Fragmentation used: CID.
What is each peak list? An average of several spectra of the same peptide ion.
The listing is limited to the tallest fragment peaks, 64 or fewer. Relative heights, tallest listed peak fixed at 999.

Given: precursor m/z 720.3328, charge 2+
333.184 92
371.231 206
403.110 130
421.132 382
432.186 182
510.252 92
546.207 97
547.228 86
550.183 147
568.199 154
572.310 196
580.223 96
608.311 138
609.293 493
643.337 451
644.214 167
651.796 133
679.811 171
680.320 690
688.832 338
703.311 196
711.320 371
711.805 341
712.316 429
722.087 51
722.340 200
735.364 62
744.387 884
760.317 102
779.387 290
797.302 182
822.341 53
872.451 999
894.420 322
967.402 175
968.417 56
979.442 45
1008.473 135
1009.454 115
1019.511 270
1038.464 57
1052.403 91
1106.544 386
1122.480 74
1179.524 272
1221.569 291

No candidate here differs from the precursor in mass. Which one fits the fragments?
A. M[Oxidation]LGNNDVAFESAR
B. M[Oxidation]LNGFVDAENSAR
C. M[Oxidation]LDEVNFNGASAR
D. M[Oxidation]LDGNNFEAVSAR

A fits best. b and y ions with a match: 9 for A, 4 for B, 4 for C and 4 for D.

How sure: 0.99
Fragment matches: 333.184 -> y3; 432.186 -> b4; 609.293 -> y5; 644.214 -> b6-NH3; 680.320 -> y6; 711.320 -> precursor-H2O++; 711.805 -> precursor-NH3++; 712.316 -> precursor-NH3++ isotope; 760.317 -> b7; 779.387 -> y7; 894.420 -> y8; 1008.473 -> y9; 1179.524 -> y11